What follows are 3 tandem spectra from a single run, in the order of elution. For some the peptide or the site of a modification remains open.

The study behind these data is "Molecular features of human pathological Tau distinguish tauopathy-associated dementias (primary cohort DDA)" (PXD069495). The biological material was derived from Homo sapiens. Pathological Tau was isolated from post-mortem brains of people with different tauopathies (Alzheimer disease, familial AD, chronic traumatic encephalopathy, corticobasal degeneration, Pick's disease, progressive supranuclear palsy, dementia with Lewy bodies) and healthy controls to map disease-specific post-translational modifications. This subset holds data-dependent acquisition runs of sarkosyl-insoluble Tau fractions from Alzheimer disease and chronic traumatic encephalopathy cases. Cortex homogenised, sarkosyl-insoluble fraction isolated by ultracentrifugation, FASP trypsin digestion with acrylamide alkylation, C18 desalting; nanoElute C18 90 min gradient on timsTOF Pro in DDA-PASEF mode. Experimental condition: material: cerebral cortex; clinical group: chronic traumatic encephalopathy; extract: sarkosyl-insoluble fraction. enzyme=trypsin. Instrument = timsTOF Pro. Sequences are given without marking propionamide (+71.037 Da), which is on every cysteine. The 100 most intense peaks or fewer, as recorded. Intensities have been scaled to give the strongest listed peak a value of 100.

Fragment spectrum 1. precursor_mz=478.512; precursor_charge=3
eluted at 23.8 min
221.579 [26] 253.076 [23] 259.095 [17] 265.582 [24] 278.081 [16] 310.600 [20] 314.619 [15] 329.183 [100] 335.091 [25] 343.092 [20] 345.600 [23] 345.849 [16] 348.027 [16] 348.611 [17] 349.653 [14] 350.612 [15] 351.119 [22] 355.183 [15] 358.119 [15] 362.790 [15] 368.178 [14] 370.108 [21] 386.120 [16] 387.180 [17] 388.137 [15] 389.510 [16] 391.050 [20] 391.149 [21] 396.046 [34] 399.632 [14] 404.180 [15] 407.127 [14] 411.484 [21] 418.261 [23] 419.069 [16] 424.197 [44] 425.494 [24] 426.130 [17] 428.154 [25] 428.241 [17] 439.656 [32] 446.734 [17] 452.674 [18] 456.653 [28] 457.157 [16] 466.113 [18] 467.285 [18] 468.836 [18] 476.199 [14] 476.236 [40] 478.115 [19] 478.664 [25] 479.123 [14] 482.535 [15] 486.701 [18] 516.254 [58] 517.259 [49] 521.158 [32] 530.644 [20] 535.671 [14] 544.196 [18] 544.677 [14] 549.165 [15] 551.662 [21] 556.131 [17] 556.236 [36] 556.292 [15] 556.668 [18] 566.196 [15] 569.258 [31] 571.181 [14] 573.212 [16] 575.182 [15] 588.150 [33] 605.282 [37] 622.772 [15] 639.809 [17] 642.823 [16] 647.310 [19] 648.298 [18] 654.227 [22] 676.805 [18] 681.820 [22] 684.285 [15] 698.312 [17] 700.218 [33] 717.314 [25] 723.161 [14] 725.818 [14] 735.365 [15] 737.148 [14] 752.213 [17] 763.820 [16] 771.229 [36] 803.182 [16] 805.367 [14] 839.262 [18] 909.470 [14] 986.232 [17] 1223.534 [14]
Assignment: unknown

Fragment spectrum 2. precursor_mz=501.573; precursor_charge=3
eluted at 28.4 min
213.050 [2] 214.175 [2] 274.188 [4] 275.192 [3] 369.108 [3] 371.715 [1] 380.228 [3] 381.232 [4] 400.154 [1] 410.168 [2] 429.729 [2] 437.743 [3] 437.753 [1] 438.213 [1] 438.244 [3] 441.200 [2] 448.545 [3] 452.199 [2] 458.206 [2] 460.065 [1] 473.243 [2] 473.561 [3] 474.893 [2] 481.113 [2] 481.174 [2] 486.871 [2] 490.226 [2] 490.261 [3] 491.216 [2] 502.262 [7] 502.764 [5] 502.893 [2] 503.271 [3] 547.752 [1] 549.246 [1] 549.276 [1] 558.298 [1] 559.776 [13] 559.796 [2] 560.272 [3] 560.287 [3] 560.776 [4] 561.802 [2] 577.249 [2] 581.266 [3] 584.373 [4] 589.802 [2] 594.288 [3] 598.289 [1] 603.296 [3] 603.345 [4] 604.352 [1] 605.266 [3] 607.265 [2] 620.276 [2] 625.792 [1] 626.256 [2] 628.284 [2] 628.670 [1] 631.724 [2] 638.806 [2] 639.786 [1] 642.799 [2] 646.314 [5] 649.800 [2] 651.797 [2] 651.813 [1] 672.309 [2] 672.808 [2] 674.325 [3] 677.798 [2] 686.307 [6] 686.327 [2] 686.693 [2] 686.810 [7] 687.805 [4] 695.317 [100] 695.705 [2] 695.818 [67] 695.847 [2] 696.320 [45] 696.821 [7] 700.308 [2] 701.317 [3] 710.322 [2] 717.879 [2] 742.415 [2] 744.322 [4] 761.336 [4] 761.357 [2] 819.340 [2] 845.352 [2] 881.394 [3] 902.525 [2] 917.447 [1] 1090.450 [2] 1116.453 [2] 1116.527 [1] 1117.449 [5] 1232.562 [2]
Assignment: IDSS[Dehydrated]DEDRISEVR
Chance of being right: 40%
Not ruled out: IDS[Dehydrated]SDEDRISEVR (confidence 25%); ID[Dehydrated]SSDEDRISEVR (confidence 20%)
The doubt is over which residue is modified.
Protein match: Synaptojanin-1 (SYNJ1, O43426)
Annotation, assuming the first:
274.19  y2
371.72  y6-NH3^2
380.23  y6^2
437.74  y7^2
438.24  y7^2 iso1
490.26  y4
559.78  y9^2
594.29  y10^2
603.35  y5
604.35  y5 iso1
686.31  y12-H2O^2
686.81  y12-NH3^2
695.32  y12^2
695.82  y12^2 iso1
696.32  y12^2 iso2
696.82  y12^2 iso3
742.42  y6-NH3

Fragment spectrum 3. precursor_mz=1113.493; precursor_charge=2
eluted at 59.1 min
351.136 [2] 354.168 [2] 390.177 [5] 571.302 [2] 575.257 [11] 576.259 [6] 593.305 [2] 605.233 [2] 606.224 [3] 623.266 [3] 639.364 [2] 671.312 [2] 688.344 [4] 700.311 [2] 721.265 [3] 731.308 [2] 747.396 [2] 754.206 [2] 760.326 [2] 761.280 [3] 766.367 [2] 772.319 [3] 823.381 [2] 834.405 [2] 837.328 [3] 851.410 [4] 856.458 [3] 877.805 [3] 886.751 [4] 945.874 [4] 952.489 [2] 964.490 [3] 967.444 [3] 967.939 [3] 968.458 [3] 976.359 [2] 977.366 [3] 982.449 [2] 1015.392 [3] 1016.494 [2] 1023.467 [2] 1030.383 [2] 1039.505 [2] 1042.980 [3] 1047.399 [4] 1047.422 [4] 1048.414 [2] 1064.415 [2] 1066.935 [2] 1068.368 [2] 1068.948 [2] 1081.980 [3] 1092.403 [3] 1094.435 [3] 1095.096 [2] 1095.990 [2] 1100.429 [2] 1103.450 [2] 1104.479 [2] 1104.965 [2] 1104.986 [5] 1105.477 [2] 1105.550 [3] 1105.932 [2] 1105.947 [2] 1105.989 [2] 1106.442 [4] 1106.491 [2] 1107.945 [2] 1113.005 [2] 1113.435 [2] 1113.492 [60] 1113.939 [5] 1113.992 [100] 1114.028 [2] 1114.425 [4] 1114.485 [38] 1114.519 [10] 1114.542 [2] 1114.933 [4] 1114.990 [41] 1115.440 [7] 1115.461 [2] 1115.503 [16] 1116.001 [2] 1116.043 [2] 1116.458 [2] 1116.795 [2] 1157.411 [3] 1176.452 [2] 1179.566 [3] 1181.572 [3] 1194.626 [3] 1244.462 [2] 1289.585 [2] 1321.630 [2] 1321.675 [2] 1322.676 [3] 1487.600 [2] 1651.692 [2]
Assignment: YEGS[Dehydrated]GEDGGAAAQSLYIANHAY
Chance of being right: 15%
Not ruled out: YEGSGED[Dehydrated]GGAAAQSLYIANHAY (confidence 10%); YEGSGE[Dehydrated]DGGAAAQSLYIANHAY (confidence 10%)
The doubt is over which residue is modified.
Annotation, assuming the first:
390.18  y3
575.26  y5
576.26  y5 iso1
671.31  y6-NH3
688.34  y6
851.41  y7
964.49  y8
967.44  y20^2
967.94  y20^2 iso1
976.36  b11
1047.40  b12
1104.48  prec-H2O^2
1104.99  prec-NH3^2
1113.49  prec^2
1113.99  prec^2 iso1
1114.49  prec^2 iso2
1179.57  y10
1244.46  b14-H2O
1321.68  y12
1322.68  y12 iso1
1651.69  b17